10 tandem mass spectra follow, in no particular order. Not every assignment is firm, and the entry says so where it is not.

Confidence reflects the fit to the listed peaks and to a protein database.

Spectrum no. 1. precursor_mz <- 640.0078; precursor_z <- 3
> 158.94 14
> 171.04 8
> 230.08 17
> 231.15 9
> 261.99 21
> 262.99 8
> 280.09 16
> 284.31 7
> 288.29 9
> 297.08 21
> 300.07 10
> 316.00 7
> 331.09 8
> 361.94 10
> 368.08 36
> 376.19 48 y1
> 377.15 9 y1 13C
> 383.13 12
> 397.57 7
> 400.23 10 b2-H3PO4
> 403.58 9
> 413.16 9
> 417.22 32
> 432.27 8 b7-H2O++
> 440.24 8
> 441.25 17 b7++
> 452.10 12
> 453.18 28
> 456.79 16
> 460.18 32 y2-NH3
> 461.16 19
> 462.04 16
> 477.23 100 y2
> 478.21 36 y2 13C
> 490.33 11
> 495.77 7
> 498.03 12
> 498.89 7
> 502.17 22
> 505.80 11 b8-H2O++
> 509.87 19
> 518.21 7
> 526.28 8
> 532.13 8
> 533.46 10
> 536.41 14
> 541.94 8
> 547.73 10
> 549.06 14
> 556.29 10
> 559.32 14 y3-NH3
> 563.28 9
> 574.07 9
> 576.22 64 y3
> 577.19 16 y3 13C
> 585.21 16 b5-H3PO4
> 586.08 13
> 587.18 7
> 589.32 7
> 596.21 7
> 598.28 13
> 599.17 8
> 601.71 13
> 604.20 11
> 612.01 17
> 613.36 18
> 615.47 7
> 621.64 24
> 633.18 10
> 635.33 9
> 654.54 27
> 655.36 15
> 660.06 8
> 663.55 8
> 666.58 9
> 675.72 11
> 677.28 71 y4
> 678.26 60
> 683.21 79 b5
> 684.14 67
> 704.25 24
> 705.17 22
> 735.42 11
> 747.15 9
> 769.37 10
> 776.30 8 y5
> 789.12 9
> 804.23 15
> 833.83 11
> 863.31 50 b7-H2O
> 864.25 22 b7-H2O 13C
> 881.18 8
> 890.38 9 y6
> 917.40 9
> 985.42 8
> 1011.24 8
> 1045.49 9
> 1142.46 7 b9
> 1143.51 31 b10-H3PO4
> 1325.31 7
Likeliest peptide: [TMT6plex]-ST[Phospho]GGAPTFNVTVTK[TMT6plex], 50% or [TMT6plex]-S[Phospho]TGGAPTFNVTVTK[TMT6plex], 45%
The peaks do not settle the modification site.
Organism: Homo sapiens
Observed mass: 1917.002 Da

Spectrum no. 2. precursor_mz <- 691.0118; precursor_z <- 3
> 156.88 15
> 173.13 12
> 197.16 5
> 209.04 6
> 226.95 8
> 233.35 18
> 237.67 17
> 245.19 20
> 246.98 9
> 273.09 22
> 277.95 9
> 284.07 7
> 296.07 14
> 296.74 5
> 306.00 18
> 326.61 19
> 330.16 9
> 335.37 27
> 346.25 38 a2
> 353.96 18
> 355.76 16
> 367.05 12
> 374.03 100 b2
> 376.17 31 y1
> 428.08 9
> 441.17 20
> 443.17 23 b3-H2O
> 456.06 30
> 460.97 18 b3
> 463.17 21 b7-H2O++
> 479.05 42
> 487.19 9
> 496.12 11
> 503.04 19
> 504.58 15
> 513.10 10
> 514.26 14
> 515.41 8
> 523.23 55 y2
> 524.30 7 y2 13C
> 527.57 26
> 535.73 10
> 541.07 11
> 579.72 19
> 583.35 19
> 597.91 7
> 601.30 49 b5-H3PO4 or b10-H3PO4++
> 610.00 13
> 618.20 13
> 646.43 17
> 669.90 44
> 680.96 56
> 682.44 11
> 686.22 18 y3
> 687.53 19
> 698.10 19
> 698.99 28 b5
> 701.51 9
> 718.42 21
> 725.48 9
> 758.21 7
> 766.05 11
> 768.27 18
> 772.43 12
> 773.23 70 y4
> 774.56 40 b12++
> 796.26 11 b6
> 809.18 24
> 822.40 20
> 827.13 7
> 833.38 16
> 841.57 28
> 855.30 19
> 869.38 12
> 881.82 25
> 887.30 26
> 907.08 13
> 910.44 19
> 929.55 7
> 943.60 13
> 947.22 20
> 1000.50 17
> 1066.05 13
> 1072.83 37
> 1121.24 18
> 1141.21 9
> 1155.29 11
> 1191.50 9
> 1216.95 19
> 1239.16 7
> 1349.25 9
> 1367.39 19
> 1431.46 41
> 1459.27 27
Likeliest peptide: [TMT6plex]-SGSAS[Phospho]PM[Oxidation]ELLSYFK[TMT6plex], 50% or [TMT6plex]-SGS[Phospho]ASPM[Oxidation]ELLSYFK[TMT6plex], 35% or [TMT6plex]-S[Phospho]GSASPM[Oxidation]ELLSYFK[TMT6plex], 15%
The peaks do not settle the modification site.
Organism: Homo sapiens
Observed mass: 2070.014 Da

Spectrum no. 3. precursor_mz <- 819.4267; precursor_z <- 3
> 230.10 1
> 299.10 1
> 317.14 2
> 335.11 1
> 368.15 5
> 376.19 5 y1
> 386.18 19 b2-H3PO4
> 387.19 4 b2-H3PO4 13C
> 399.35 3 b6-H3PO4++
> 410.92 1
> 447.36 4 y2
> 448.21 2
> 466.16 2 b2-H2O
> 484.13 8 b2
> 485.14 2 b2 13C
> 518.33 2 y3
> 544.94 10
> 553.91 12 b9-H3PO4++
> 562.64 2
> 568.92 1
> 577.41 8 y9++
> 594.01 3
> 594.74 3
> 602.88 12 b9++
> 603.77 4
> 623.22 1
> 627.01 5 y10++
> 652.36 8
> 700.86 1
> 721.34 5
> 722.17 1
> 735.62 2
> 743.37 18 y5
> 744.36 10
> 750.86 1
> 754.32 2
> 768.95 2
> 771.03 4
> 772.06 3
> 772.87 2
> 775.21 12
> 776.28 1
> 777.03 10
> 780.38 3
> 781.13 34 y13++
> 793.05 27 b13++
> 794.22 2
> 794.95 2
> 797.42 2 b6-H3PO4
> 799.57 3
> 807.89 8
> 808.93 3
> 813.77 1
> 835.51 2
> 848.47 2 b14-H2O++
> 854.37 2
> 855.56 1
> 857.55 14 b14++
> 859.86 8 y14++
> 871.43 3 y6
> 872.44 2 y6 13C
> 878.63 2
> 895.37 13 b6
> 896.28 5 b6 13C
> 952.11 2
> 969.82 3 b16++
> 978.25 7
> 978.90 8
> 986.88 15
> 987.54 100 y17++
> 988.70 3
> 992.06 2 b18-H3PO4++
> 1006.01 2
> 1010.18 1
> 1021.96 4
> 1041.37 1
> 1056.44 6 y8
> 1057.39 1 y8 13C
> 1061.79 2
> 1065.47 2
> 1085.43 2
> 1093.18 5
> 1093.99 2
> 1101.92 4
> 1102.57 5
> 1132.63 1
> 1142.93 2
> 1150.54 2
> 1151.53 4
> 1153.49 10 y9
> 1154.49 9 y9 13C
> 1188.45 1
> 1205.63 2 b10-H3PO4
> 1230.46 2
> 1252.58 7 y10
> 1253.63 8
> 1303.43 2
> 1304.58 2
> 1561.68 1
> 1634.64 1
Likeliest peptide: [TMT6plex]-SS[Phospho]PSARPPDVPGQQPQAAK[TMT6plex], 95%
Cleavages seen: 11 of 18
Organism: Homo sapiens
Observed mass: 2455.258 Da

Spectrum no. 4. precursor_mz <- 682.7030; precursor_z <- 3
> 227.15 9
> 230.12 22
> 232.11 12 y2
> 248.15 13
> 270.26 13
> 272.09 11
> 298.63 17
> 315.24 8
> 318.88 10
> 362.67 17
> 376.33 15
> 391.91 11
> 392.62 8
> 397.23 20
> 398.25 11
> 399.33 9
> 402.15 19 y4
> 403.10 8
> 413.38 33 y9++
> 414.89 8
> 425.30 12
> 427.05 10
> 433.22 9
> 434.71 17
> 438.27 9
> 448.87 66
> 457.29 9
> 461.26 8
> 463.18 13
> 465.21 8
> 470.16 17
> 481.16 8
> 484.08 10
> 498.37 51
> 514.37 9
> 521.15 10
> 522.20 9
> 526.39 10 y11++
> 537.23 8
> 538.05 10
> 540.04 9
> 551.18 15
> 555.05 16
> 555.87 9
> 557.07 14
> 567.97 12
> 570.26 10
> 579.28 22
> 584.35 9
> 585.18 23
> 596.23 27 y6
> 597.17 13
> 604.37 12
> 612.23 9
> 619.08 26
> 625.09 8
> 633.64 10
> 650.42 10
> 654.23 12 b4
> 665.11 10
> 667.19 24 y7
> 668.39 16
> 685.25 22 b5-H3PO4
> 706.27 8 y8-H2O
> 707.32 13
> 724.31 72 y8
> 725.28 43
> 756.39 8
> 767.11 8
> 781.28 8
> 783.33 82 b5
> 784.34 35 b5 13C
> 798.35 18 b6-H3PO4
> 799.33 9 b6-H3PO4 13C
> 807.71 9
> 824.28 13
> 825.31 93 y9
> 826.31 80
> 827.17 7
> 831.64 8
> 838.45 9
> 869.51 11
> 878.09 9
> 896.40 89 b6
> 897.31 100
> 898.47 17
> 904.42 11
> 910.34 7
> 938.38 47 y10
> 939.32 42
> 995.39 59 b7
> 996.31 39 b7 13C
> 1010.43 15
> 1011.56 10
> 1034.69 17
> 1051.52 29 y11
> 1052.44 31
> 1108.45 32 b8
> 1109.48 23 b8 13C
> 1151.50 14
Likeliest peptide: [TMT6plex]-S[Phospho]VTGEIVLITGAGHGIGR, 98%
Cleavages seen: 11 of 17
Organism: Homo sapiens
Observed mass: 2045.087 Da

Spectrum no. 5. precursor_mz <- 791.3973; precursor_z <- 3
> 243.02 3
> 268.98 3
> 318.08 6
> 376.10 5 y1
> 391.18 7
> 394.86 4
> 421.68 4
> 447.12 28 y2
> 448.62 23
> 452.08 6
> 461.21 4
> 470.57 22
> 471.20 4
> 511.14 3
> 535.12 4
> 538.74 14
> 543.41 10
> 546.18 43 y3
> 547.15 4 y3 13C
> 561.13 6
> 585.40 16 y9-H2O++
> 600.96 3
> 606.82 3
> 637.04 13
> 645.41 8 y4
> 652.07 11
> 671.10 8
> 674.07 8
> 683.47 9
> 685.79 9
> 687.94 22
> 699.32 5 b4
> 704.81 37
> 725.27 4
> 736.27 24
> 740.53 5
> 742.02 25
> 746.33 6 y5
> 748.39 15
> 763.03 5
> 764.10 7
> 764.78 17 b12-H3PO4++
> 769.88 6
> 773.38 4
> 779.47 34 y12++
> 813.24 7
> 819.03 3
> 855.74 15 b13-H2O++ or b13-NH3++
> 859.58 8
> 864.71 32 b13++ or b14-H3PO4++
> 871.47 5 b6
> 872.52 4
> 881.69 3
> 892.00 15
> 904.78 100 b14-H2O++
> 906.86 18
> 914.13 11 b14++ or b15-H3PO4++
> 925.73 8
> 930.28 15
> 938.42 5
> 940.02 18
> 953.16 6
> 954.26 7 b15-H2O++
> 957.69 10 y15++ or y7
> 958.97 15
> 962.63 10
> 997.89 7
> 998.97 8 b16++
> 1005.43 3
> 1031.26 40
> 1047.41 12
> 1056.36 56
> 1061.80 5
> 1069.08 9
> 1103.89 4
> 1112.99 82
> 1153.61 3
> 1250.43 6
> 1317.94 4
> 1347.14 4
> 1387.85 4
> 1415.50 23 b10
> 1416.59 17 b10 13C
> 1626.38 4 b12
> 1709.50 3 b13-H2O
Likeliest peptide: [TMT6plex]-LDQLDGS[Phospho]FDDPNTVVAK[TMT6plex], 98%
Cleavages seen: 9 of 16
Organism: Homo sapiens
Observed mass: 2371.170 Da

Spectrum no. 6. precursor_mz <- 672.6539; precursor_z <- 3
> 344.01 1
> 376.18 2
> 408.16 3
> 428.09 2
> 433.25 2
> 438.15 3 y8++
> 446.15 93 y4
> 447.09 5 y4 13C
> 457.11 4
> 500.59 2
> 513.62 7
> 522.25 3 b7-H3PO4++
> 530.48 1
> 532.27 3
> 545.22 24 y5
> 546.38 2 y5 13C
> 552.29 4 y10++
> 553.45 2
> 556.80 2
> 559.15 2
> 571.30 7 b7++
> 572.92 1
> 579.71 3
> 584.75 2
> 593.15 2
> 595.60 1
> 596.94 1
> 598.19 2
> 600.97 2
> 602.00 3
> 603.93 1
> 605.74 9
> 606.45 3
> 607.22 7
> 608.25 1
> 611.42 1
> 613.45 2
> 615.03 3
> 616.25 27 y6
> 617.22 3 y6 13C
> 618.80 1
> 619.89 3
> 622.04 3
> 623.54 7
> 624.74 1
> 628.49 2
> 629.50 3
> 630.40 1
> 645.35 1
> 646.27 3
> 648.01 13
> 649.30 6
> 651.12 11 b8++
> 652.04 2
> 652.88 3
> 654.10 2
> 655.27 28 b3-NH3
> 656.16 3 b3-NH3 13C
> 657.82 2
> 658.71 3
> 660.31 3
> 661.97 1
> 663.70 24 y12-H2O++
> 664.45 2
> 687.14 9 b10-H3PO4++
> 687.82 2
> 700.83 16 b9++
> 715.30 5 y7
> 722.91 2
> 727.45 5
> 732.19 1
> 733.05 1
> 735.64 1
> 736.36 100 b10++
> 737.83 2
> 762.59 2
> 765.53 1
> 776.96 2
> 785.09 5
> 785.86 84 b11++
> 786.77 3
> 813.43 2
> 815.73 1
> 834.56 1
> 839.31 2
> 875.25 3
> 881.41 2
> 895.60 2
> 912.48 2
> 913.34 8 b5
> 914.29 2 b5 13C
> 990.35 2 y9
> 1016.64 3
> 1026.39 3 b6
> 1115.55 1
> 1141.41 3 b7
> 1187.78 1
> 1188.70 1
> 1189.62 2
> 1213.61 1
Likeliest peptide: [TMT6plex]-M[Oxidation]QS[Phospho]LQLDC[Carbamidomethyl]VAVPSSR, 99%
Cleavages seen: 7 of 14
Organism: Homo sapiens
Observed mass: 2014.940 Da

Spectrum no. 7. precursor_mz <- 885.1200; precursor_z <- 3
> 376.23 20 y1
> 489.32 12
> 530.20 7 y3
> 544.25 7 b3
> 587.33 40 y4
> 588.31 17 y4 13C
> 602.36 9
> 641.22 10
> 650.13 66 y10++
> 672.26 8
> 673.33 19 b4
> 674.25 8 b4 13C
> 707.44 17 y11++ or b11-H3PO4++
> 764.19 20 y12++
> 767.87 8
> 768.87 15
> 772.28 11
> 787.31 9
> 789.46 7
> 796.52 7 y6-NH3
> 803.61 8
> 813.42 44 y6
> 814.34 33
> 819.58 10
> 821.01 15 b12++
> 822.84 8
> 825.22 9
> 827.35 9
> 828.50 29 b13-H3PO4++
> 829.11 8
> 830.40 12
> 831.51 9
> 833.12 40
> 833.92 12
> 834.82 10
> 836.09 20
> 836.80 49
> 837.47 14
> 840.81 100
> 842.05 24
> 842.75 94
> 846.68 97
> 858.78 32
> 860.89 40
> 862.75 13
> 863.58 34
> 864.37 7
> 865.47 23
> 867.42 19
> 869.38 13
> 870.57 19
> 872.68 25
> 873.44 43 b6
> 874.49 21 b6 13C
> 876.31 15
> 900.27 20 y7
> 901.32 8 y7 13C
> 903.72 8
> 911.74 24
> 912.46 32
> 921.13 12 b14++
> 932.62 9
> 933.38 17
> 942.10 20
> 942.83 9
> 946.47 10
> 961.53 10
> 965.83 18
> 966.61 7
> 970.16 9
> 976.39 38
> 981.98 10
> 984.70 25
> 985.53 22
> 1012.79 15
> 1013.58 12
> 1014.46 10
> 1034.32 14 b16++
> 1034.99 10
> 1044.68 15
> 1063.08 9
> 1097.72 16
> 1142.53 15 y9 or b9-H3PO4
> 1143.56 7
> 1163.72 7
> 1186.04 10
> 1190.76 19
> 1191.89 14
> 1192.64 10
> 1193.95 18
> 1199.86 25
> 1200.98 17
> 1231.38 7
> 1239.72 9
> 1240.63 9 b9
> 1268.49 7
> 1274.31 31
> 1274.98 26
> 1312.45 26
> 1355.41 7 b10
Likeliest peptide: [TMT6plex]-NSLESISS[Phospho]IDRELSPEGPGK[TMT6plex], 50% or [TMT6plex]-NSLESIS[Phospho]SIDRELSPEGPGK[TMT6plex], 40%
The peaks do not settle the modification site.
Organism: Homo sapiens
Observed mass: 2652.338 Da

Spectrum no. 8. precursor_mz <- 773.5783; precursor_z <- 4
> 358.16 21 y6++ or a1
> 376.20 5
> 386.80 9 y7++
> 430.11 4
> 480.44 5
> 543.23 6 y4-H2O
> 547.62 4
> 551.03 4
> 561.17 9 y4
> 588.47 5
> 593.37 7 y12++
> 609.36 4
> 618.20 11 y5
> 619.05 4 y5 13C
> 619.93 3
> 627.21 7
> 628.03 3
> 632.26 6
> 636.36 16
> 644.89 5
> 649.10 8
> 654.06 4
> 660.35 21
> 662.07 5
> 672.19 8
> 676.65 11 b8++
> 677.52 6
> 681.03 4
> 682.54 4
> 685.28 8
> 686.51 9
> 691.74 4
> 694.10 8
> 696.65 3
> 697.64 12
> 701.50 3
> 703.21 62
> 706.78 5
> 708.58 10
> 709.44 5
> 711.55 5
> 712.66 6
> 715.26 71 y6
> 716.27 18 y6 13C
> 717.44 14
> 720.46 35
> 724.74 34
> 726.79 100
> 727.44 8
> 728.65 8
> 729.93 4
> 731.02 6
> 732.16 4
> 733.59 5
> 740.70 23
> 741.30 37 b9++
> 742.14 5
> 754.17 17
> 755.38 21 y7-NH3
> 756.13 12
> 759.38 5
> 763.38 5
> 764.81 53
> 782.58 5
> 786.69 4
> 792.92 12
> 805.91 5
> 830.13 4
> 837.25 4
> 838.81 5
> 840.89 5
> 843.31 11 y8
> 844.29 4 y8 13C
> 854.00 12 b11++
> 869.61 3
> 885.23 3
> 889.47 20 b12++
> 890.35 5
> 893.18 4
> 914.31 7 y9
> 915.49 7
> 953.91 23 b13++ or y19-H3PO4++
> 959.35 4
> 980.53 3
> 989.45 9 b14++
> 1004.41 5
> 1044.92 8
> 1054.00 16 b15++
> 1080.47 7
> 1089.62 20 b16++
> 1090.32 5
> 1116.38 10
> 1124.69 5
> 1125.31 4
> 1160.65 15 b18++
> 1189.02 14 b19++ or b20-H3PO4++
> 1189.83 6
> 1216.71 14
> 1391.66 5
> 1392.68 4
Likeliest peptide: [TMT6plex]-RFSFC[Carbamidomethyl]C[Carbamidomethyl]S[Phospho]PEPEAEAEAAAGPGPC[Carbamidomethyl]ER, 90% or [TMT6plex]-RFS[Phospho]FC[Carbamidomethyl]C[Carbamidomethyl]SPEPEAEAEAAAGPGPC[Carbamidomethyl]ER, 5%
The peaks do not settle the modification site.
Cleavages seen: 13 of 24
Organism: Homo sapiens
Observed mass: 3090.284 Da

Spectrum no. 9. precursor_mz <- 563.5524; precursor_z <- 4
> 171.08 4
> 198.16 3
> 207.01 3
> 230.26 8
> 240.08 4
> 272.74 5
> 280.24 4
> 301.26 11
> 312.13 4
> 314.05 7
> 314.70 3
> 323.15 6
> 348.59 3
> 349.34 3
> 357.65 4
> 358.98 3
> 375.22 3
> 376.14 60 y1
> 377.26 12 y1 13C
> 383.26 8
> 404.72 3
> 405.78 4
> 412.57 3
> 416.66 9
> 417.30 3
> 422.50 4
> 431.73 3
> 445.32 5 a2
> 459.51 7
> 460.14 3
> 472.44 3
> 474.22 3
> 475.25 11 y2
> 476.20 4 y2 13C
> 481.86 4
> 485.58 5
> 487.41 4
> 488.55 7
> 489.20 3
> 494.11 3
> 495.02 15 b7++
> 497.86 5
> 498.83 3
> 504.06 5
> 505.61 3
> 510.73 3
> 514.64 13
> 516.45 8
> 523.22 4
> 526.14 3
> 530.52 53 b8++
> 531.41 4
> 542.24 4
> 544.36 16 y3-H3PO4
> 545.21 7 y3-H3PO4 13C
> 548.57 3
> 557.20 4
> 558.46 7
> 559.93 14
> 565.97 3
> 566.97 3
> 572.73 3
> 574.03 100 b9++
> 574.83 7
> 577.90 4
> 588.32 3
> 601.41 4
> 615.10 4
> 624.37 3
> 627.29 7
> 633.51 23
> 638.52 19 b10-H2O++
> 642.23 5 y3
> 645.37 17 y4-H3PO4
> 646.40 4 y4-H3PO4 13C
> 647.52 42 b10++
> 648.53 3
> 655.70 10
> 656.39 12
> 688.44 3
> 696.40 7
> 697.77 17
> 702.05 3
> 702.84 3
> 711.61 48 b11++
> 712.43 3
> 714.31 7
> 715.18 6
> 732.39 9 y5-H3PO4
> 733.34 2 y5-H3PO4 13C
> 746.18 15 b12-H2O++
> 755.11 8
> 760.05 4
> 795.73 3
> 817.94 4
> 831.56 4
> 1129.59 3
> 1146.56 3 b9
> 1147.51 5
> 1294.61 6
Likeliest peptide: [TMT6plex]-SRPFTVAASFQSTS[Phospho]VK[TMT6plex], 98%
Cleavages seen: 8 of 15
Organism: Homo sapiens
Observed mass: 2250.180 Da

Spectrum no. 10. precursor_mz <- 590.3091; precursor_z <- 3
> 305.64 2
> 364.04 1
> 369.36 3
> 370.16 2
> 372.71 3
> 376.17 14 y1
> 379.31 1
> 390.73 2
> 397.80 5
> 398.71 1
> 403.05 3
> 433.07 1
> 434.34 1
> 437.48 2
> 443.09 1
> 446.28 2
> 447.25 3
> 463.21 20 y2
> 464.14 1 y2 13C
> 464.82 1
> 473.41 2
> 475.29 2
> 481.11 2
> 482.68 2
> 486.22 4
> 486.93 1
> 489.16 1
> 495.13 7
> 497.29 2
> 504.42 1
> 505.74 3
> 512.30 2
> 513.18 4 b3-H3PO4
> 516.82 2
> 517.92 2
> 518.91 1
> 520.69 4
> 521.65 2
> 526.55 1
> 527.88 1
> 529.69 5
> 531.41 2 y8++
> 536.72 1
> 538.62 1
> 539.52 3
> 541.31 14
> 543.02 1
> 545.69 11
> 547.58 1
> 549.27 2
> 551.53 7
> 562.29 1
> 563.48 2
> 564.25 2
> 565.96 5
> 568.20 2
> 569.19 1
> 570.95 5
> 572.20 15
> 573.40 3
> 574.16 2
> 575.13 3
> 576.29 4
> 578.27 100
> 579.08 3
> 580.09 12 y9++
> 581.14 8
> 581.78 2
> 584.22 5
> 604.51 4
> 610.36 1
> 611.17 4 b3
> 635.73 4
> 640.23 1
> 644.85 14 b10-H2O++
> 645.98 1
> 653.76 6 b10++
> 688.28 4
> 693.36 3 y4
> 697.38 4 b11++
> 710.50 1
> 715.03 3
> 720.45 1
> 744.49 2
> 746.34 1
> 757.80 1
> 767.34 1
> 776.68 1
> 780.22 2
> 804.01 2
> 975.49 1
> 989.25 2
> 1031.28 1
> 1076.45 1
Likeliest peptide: [TMT6plex]-SLT[Phospho]PPPSSTESK[TMT6plex], 65% or [TMT6plex]-S[Phospho]LTPPPSSTESK[TMT6plex], 30%
The peaks do not settle the modification site.
Organism: Homo sapiens
Observed mass: 1767.905 Da

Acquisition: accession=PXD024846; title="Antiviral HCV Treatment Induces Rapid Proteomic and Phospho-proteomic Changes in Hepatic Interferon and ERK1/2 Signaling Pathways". Source species: Homo sapiens. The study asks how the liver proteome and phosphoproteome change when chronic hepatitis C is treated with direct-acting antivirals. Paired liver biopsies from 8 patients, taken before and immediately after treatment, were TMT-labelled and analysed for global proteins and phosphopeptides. For these measurements the instrument was Orbitrap Fusion. MS2 resolution: low (0.5 m/z tolerance).